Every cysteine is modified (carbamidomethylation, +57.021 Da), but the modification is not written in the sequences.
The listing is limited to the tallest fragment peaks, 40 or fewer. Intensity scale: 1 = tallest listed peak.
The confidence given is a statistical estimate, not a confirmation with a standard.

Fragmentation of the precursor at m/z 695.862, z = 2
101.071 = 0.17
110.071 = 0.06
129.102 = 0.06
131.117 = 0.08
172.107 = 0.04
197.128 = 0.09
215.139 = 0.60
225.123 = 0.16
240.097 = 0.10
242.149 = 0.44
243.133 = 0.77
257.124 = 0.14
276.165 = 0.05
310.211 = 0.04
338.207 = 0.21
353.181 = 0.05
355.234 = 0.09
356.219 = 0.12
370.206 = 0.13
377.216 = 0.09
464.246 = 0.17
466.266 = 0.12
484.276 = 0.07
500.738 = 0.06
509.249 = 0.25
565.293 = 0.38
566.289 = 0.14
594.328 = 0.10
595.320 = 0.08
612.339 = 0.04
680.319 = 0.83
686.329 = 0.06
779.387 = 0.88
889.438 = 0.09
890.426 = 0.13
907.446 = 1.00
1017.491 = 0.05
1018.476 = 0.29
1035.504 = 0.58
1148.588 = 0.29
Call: ELLQQVDTSTRT
Reliability: 99%
Mods: none; Monoisotopic mass: 1389.7100 Da; Intensity explained: 92%; Cleavages seen: 9 of 11; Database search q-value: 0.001; Source protein: Keratin, type II cytoskeletal 1 (KRT1, P04264); Taxon: Homo sapiens; Measured neutral mass: 1389.709 Da; Residues the ladder does not order: E1-L2, R11-T12
Peaks accounted for:
101.071 = 0.17 imm Q
110.071 = 0.06 ?
129.102 = 0.06 ?
131.117 = 0.08 ?
172.107 = 0.04 ?
197.128 = 0.09 ?
215.139 = 0.60 a2
225.123 = 0.16 b2-H2O
240.097 = 0.10 ?
242.149 = 0.44 int. LQ
243.133 = 0.77 b2
257.124 = 0.14 int. QQ
276.165 = 0.05 y2
310.211 = 0.04 ?
338.207 = 0.21 b3-H2O
353.181 = 0.05 ?
355.234 = 0.09 int. LLQ
356.219 = 0.12 b3
370.206 = 0.13 int. LQQ
377.216 = 0.09 y3
464.246 = 0.17 y4
466.266 = 0.12 b4-H2O
484.276 = 0.07 b4
500.738 = 0.06 ?
509.249 = 0.25 y9-H2O²⁺
565.293 = 0.38 y5
566.289 = 0.14 y10-NH3²⁺
594.328 = 0.10 b5-H2O
595.320 = 0.08 ?
612.339 = 0.04 b5
680.319 = 0.83 y6
686.329 = 0.06 ?
779.387 = 0.88 y7
889.438 = 0.09 y8-H2O
890.426 = 0.13 y8-NH3
907.446 = 1.00 y8
1017.491 = 0.05 y9-H2O
1018.476 = 0.29 y9-NH3
1035.504 = 0.58 y9
1148.588 = 0.29 y10

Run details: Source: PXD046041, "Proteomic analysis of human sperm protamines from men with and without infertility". This one is from Homo sapiens. Conditions of this sample: material: sperm; extract: acid-extracted protamines, gel bands of protamine 1 and 2. Digestion: chymotrypsin. Run on Orbitrap Fusion Lumos.